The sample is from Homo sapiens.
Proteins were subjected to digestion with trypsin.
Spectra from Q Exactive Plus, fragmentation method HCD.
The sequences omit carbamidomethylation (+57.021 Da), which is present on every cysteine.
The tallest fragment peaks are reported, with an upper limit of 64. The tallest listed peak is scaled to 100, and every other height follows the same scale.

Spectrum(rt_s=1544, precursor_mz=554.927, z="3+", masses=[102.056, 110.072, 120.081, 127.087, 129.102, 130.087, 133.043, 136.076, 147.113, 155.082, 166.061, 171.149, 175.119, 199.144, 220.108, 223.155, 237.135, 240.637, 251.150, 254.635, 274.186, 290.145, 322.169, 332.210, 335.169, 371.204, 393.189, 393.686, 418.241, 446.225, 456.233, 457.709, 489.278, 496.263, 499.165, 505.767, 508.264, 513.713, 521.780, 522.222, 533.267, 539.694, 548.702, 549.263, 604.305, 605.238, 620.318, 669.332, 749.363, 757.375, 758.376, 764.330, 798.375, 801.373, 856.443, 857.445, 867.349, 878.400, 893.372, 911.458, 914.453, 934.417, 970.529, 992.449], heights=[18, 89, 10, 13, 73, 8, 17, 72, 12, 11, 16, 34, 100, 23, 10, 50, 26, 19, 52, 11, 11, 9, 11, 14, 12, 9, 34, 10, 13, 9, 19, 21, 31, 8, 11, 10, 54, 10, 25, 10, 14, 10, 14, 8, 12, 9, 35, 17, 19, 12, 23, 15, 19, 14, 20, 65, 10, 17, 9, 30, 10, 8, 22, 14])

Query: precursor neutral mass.
Taking the proton mass 1.00728 off the m/z and then multiplying by 3 gives 1661.759 Da.

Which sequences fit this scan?
VRN[Deamidated]HYNEEMSNLR
Certainty: confident

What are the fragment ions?
Imm-E 102.056; Imm-H 110.072; b2-NH3++ 120.081; Imm-Y 136.076; y1 175.119; b4++ 254.635; b3 371.204; b6++ 393.189; b7++ 457.709; y4 489.278; b4 508.264; b8-NH3++ 513.713; y5 620.318; y6 749.363; y7 878.400; y8 992.449

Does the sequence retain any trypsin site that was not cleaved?
The chain stayed uncut after R2, which makes 1.

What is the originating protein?
Desmoplakin (DSP, P15924), residues 1195 to 1207.

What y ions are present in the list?
y1, y4, y5, y6, y7 and y8.

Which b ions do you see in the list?
b3, b4, b6 and b7.